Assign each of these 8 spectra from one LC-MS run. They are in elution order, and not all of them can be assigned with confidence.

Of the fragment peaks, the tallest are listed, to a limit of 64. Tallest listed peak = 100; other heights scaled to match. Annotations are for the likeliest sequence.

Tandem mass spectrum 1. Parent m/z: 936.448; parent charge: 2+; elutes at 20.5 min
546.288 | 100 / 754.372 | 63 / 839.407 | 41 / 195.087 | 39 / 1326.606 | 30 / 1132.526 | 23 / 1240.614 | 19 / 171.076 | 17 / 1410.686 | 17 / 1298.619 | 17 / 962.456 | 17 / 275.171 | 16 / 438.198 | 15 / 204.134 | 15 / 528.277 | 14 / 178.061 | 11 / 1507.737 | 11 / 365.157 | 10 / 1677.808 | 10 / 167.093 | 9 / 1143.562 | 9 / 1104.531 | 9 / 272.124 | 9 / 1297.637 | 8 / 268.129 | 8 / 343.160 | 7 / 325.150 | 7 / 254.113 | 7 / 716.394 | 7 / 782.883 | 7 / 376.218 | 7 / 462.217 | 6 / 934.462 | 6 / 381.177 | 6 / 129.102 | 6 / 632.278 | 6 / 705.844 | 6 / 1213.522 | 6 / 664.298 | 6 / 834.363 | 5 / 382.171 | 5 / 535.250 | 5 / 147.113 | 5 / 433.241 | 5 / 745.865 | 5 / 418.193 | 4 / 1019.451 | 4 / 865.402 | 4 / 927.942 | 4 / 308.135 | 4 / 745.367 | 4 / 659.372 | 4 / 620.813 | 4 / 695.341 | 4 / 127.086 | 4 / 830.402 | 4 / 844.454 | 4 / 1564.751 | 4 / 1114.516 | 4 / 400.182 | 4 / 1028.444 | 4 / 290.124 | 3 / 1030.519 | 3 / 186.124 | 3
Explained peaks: 129.102 is y1-H2O, 147.113 is y1, 167.093 is a2, 171.076 is int. P(+15.99)G, 186.124 is y2-H2O, 195.087 is b2, 204.134 is y2, 254.113 is int. P(+15.99)GT-H2O, 268.129 is int. P(+15.99)GP, 272.124 is int. P(+15.99)GT, 275.171 is y3, 290.124 is b3-H2O, 308.135 is b3, 325.150 is int. GPP(+15.99)G, 343.160 is int. P(+15.99)GTA, 365.157 is b4, 376.218 is y4, 381.177 is int. P(+15.99)GPP(+15.99), 400.182 is int. P(+15.99)GTAG, 433.241 is y5, 438.198 is int. P(+15.99)GPP(+15.99)G, 528.277 is y6-H2O, 535.250 is int. P(+15.99)GPP(+15.99)GP, 546.288 is y6, 620.813 is y13 2+, 632.278 is b7, 659.372 is y7, 705.844 is y15 2+, 716.394 is y8, 745.367 is y16-H2O 2+, 745.865 is y16-NH3 2+, 754.372 is y16 2+, 782.883 is y17 2+, 830.402 is y18-H2O 2+, 839.407 is y18 2+, 844.454 is y9, 927.942 is precursor-NH3 2+, 1028.444 is b11, 1030.519 is y11, 1143.562 is y12, 1213.522 is b13, 1240.614 is y13, 1297.637 is y14, 1298.619 is a14, 1326.606 is b14, 1410.686 is y15, 1507.737 is y16, 1564.751 is y17, 1677.808 is y18
Proposed peptide: GHP(+15.99)GPP(+15.99)GPP(+15.99)GEQGLP(+15.99)GTAGK (0.90)

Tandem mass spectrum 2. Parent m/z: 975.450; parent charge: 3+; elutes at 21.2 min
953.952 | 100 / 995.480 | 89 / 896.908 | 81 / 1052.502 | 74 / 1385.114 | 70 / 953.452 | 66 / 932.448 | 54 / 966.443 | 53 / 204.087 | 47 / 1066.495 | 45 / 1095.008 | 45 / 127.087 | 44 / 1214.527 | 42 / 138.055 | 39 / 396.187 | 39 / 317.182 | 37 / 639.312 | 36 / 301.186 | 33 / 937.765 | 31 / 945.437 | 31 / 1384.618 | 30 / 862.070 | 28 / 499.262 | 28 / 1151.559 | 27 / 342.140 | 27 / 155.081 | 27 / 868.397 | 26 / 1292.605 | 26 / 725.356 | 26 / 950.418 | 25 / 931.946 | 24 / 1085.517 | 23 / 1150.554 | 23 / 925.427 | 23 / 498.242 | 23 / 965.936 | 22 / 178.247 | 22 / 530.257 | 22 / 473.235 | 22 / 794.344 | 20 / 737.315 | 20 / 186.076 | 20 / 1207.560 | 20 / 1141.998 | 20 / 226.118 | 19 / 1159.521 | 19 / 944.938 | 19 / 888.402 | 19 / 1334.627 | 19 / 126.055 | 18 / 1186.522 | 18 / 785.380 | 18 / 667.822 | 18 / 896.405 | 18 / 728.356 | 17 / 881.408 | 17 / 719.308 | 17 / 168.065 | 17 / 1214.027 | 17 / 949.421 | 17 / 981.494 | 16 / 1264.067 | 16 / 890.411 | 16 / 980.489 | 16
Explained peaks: 342.140 is b5, 396.187 is int. P(+15.99)GPQ, 473.235 is y5, 498.242 is y11 2+, 530.257 is y6, 639.312 is y14 2+, 667.822 is y15 2+, 719.308 is b9-H2O, 728.356 is y8, 737.315 is b9, 785.380 is y9, 794.344 is b10, 868.397 is y19 2+, 881.408 is y10-NH3, 932.448 is y20 2+, 995.480 is y11, 1052.502 is y12, 1085.517 is y24-H2O 2+, 1334.627 is y15
Proposed peptide: GGP(+15.99)GGP(+15.99)GPQGP(+15.99)PGKNGETGPQGPP(+15.99)GPTGPGGDK (0.20) / GGP(+15.99)GGP(+15.99)GPQGPP(+15.99)GKNGETGPQGP(+15.99)PGPTGPGGDK (0.20) / other (0.60)
Positional isomers that this scan does not fully resolve.

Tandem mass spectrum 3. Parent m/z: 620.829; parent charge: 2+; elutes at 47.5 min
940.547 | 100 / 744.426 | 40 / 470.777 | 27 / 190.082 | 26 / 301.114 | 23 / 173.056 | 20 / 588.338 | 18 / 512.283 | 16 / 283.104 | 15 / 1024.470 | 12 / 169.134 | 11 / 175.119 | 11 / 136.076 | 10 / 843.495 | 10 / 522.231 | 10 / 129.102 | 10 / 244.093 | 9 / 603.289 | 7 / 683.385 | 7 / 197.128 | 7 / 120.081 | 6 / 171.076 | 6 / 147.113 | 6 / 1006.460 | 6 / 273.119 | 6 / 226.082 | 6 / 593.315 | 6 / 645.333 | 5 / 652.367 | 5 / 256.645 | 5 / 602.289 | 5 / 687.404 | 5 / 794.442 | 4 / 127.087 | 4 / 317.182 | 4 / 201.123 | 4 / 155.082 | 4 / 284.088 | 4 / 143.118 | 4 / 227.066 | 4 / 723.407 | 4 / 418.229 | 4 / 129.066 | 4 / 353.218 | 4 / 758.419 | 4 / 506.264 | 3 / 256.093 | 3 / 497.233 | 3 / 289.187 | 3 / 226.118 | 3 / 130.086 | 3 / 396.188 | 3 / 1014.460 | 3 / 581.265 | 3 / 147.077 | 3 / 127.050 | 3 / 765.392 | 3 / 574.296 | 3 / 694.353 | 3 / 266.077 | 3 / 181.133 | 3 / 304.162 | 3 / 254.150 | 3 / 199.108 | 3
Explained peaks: 129.102 is y1-H2O, 130.086 is y1-NH3, 147.113 is y1, 169.134 is int. PV-CO, 173.056 is b2, 197.128 is int. PV, 201.123 is y2-NH3, 226.118 is int. QP, 244.093 is int. N(+0.98)Q, 254.150 is int. PVG, 273.119 is a3, 283.104 is b3-H2O, 284.088 is b3-NH3, 289.187 is y3, 301.114 is b3, 353.218 is int. PVGV, 418.229 is y4, 470.777 is y10 2+, 497.233 is b5, 588.338 is y6, 687.404 is y7, 744.426 is y8, 843.495 is y9, 940.547 is y10
Proposed peptide: GN(+0.98)QPVGVGLEAAK (0.98)

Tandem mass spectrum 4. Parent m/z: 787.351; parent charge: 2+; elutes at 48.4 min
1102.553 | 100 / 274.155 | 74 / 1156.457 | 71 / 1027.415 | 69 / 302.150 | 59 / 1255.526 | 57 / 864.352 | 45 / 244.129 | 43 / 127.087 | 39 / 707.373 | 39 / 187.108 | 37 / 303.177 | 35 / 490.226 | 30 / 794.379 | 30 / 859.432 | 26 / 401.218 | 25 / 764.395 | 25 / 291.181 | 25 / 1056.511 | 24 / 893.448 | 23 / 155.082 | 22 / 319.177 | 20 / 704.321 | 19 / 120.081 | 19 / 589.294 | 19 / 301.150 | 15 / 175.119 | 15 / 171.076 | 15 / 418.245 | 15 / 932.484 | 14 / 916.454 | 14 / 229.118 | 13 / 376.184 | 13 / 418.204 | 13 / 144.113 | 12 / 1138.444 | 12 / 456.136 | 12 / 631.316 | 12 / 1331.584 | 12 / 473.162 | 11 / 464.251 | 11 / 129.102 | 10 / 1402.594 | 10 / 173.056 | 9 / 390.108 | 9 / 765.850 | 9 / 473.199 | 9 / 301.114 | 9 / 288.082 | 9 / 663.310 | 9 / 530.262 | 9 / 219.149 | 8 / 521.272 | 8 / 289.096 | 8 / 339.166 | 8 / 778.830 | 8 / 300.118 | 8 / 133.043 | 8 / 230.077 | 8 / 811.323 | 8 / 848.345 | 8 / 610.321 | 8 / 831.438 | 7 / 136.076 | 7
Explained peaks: 120.081 is Imm-F, 129.102 is y1-H2O, 133.043 is Imm-C(cam), 136.076 is Imm-Y, 144.113 is a1, 229.118 is int. VE, 230.077 is int. ND, 244.129 is y2-H2O, 291.181 is a2, 302.150 is b2-NH3, 319.177 is b2, 376.184 is y3, 401.218 is b3-NH3, 418.245 is b3, 473.199 is y4-NH3, 490.226 is y4, 530.262 is b4-NH3, 589.294 is y5, 704.321 is y6, 864.352 is y7, 1027.415 is y8, 1138.444 is y9-H2O, 1156.457 is y9, 1255.526 is y10, 1402.594 is y11
Proposed peptide: K(+43.01)FVEYC(+57.02)DVNNDK (0.85) / other (0.15)

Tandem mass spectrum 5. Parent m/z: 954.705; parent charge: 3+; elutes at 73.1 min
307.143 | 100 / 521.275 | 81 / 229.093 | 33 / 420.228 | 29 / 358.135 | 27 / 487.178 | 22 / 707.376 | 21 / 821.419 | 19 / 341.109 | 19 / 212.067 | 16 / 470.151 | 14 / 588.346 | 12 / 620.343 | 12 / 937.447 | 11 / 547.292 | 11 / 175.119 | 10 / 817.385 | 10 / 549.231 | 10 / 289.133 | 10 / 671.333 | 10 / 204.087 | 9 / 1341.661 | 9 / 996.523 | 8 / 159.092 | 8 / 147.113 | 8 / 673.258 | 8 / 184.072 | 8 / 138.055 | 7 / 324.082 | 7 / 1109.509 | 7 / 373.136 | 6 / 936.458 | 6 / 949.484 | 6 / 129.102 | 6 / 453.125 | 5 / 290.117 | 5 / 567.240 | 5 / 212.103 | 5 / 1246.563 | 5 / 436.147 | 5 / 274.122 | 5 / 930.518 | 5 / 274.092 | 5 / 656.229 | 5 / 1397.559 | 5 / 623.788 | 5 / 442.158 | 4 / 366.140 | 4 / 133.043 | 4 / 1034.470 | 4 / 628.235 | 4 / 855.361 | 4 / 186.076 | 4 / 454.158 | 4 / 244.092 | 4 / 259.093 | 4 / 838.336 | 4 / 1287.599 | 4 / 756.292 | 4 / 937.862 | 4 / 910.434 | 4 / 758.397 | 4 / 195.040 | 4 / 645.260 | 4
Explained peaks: 129.102 is y1-H2O, 133.043 is Imm-C(cam), 147.113 is y1, 159.092 is Imm-W, 212.067 is b2-NH3, 229.093 is b2, 244.092 is int. NE, 259.093 is int. EE, 274.122 is int. IC(+57.02), 289.133 is y2-H2O, 290.117 is y2-NH3, 307.143 is y2, 341.109 is b3-NH3, 358.135 is b3, 373.136 is int. NEE, 420.228 is y3, 470.151 is b4-NH3, 487.178 is b4, 521.275 is y4, 620.343 is y5, 623.788 is y10 2+, 645.260 is a5, 656.229 is b5-NH3, 673.258 is b5, 707.376 is y6, 756.292 is b6-H2O, 821.419 is y7, 855.361 is b7-H2O, 937.862 is y15 2+, 949.484 is y8, 1109.509 is y9, 1246.563 is y10, 1397.559 is y11
Proposed peptide: NNEEWTVDSC(+57.02)TEC(+47.98)HC(+57.02)QNSVTIC(+57.02)K (0.90)

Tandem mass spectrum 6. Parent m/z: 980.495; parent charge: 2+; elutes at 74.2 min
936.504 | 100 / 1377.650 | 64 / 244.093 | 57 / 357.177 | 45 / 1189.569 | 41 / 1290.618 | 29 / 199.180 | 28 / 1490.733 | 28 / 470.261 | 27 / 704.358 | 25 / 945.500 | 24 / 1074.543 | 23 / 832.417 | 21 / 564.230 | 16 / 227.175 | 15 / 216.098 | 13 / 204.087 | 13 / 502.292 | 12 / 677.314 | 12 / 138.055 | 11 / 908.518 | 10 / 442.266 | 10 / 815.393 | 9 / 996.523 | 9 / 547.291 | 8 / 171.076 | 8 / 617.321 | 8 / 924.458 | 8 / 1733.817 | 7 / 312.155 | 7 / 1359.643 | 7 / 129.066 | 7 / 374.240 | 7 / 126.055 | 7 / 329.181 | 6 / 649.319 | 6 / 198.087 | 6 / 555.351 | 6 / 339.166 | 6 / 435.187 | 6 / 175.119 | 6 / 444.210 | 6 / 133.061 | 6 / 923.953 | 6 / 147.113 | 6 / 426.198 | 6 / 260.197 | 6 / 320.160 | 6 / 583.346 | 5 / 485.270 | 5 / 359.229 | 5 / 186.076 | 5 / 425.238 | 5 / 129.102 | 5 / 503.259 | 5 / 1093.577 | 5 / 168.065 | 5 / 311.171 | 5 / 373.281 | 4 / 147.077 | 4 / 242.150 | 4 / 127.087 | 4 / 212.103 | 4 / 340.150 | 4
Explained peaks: 129.102 is y1-H2O, 147.113 is y1, 198.087 is int. QS-H2O, 199.180 is a2, 216.098 is int. QS, 227.175 is b2, 242.150 is int. QI, 244.093 is int. N(+0.98)Q, 260.197 is y2, 311.171 is int. QIS-H2O, 329.181 is int. QIS, 357.177 is int. IN(+0.98)Q, 374.240 is y3, 442.266 is a4, 444.210 is int. N(+0.98)QIS, 470.261 is b4, 485.270 is y4-NH3, 555.351 is a5, 583.346 is b5, 617.321 is y5, 704.358 is y6, 815.393 is y7-NH3, 832.417 is y7, 923.953 is y16 2+, 924.458 is y16 2+ iso1, 945.500 is y8, 1074.543 is y9, 1189.569 is y10, 1290.618 is y11, 1359.643 is y12-H2O, 1377.650 is y12, 1490.733 is y13, 1733.817 is y15
Proposed peptide: IIN(+0.98)QISTN(+0.98)EIQSDQNLK (0.80) / IINQ(+0.98)ISTN(+0.98)EIQSDQNLK (0.20)
Positional isomers that this scan does not fully resolve.

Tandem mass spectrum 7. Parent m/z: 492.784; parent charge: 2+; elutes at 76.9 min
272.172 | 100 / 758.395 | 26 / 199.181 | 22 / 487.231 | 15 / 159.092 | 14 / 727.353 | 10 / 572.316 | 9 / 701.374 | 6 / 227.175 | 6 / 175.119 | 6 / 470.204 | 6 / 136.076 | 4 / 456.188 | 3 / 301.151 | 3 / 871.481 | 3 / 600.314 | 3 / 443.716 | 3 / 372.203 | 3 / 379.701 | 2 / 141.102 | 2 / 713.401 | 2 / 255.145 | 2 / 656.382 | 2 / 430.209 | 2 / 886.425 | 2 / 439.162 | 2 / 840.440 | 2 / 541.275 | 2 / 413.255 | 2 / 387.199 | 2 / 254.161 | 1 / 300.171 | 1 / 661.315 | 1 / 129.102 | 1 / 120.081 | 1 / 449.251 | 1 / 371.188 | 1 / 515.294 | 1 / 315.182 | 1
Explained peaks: 159.092 is Imm-W, 175.119 is y1, 199.181 is a2, 227.175 is b2, 254.161 is y2-H2O, 255.145 is y2-NH3, 272.172 is y2, 300.171 is int. LW, 301.151 is int. K(+57.02)D, 371.188 is y5-NH3 2+, 372.203 is int. WK(+57.02), 379.701 is y5 2+, 387.199 is y3, 413.255 is b3, 487.231 is int. WK(+57.02)D, 572.316 is y4, 600.314 is int. LWK(+57.02)D, 713.401 is b5, 758.395 is y5, 871.481 is y6
Proposed peptide: LLWK(+57.02)DPR (0.75) / other (0.25)

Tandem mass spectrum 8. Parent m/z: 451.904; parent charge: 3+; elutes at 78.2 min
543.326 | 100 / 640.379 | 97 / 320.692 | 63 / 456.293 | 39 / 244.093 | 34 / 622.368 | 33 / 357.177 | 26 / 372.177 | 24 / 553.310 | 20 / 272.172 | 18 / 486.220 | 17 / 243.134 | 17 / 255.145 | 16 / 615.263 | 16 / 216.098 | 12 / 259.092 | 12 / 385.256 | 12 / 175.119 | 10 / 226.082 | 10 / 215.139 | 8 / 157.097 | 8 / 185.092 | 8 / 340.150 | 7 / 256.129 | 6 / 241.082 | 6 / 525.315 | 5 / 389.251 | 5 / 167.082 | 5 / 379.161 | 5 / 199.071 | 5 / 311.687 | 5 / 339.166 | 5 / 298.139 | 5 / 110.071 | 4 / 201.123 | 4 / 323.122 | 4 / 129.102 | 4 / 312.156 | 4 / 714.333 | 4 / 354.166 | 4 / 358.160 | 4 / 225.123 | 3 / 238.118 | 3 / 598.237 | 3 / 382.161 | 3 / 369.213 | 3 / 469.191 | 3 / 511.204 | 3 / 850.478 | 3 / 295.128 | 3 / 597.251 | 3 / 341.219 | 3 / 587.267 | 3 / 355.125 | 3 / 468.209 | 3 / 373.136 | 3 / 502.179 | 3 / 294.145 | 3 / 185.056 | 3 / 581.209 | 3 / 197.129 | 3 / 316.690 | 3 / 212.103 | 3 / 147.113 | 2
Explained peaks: 157.097 is int. PS-CO, 167.082 is int. PS-H2O, 175.119 is y1, 185.092 is int. PS, 197.129 is int. VP, 215.139 is int. LE-CO, 216.098 is a2, 225.123 is int. LE-H2O, 226.082 is b2-H2O, 238.118 is int. PSA-H2O, 241.082 is int. EE-H2O, 243.134 is int. LE, 244.093 is b2, 255.145 is y2-NH3, 256.129 is int. PSA, 259.092 is int. EE, 272.172 is y2, 311.687 is y6-H2O 2+, 320.692 is y6 2+, 339.166 is b3-H2O, 340.150 is b3-NH3, 354.166 is int. LEE-H2O, 357.177 is b3, 358.160 is int. EEV, 369.213 is int. PSAL, 372.177 is int. LEE, 385.256 is y3, 456.293 is y4, 468.209 is b4-H2O, 469.191 is b4-NH3, 486.220 is b4, 525.315 is y5-H2O, 543.326 is y5, 587.267 is a5, 597.251 is b5-H2O, 598.237 is b5-NH3, 615.263 is b5, 622.368 is y6-H2O, 640.379 is y6, 714.333 is b6, 850.478 is y8-H2O
Proposed peptide: N(+0.98)QLEEVPSALPR (0.75) / NQ(+0.98)LEEVPSALPR (0.20)
Positional isomers that this scan does not fully resolve.

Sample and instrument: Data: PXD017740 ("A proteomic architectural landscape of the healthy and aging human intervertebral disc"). Source species: Homo sapiens. Spatial proteomics of human lumbar intervertebral discs from a young and an aged cadaver, sampling 11 locations (outer and inner annulus fibrosus, nucleus pulposus and transition zone) across three disc levels to build a reference proteome and describe age-related changes. The sample: material: intervertebral disc; extract: 4M guanidine hydrochloride extract, tryptic peptides; fraction: high pH reversed-phase fraction 2. Protease for the digest: trypsin. For these measurements the instrument was Orbitrap Fusion Lumos and fragmentation was done by HCD.